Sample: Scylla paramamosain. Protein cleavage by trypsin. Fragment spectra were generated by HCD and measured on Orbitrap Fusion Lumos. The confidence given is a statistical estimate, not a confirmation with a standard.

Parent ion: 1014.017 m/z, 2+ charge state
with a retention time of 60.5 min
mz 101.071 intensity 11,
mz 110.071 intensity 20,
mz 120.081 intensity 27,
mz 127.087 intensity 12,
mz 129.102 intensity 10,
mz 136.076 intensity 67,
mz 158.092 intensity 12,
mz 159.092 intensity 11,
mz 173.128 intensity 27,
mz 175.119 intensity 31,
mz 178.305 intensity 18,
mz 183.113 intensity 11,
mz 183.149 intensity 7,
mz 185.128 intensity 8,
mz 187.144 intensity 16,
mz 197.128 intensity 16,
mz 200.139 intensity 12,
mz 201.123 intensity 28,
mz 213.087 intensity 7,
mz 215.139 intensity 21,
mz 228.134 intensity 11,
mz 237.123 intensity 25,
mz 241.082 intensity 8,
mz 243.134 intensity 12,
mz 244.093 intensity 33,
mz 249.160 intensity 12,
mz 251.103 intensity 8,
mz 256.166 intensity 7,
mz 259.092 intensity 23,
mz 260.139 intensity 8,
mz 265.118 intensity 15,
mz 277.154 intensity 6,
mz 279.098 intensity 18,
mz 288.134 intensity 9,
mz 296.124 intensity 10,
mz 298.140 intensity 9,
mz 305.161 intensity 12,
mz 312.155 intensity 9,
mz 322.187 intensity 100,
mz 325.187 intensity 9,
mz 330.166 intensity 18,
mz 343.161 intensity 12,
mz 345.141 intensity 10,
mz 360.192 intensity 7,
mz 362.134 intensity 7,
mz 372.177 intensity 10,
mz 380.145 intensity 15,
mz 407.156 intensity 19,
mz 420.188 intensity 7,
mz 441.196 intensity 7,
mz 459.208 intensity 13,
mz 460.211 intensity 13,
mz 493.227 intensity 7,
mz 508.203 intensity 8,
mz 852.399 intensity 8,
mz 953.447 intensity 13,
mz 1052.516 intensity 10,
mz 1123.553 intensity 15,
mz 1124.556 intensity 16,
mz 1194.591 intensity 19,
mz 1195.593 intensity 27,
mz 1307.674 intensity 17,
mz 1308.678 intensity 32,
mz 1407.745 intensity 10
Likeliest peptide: LTYDQVIAAVTWTQDFR
Posterior probability: 99%
Alternative assignments: none close
Molecular formula: C93H139N23O28; Monoisotopic mass: 2026.0160 Da; Residues the ladder does not order: L1-T2, Y3-D4, Q5-V6, W12-D15
Ion assignments:
mz 101.071 intensity 11 imm Q,
mz 110.071 intensity 20 ?,
mz 120.081 intensity 27 imm F,
mz 127.087 intensity 12 ?,
mz 129.102 intensity 10 ?,
mz 136.076 intensity 67 imm Y,
mz 158.092 intensity 12 y1-NH3,
mz 159.092 intensity 11 imm W,
mz 173.128 intensity 27 internal VT-CO,
mz 175.119 intensity 31 y1,
mz 178.305 intensity 18 ?,
mz 183.113 intensity 11 internal VT-H2O,
mz 183.149 intensity 7 ?,
mz 185.128 intensity 8 internal IA,
mz 187.144 intensity 16 a2,
mz 197.128 intensity 16 b2-H2O,
mz 200.139 intensity 12 internal QV-CO,
mz 201.123 intensity 28 internal VT,
mz 213.087 intensity 7 ?,
mz 215.139 intensity 21 b2,
mz 228.134 intensity 11 internal QV,
mz 237.123 intensity 25 internal TY-CO,
mz 241.082 intensity 8 ?,
mz 243.134 intensity 12 ?,
mz 244.093 intensity 33 internal DQ,
mz 249.160 intensity 12 ?,
mz 251.103 intensity 8 internal YD-CO,
mz 256.166 intensity 7 internal IAA,
mz 259.092 intensity 23 ?,
mz 260.139 intensity 8 internal TW-CO,
mz 265.118 intensity 15 internal TY,
mz 277.154 intensity 6 ?,
mz 279.098 intensity 18 internal YD,
mz 288.134 intensity 9 internal TW,
mz 296.124 intensity 10 ?,
mz 298.140 intensity 9 ?,
mz 305.161 intensity 12 y2-NH3,
mz 312.155 intensity 9 ?,
mz 322.187 intensity 100 y2,
mz 325.187 intensity 9 ?,
mz 330.166 intensity 18 ?,
mz 343.161 intensity 12 internal DQV,
mz 345.141 intensity 10 internal TQD,
mz 360.192 intensity 7 b3-H2O,
mz 362.134 intensity 7 internal TYD-H2O,
mz 372.177 intensity 10 ?,
mz 380.145 intensity 15 internal TYD,
mz 407.156 intensity 19 internal YDQ,
mz 420.188 intensity 7 y3-NH3,
mz 441.196 intensity 7 ?,
mz 459.208 intensity 13 ?,
mz 460.211 intensity 13 ?,
mz 493.227 intensity 7 b4,
mz 508.203 intensity 8 internal TYDQ,
mz 852.399 intensity 8 y6,
mz 953.447 intensity 13 y7,
mz 1052.516 intensity 10 y8,
mz 1123.553 intensity 15 y9,
mz 1124.556 intensity 16 y9 isotope,
mz 1194.591 intensity 19 y10,
mz 1195.593 intensity 27 y10 isotope,
mz 1307.674 intensity 17 y11,
mz 1308.678 intensity 32 ?,
mz 1407.745 intensity 10 ?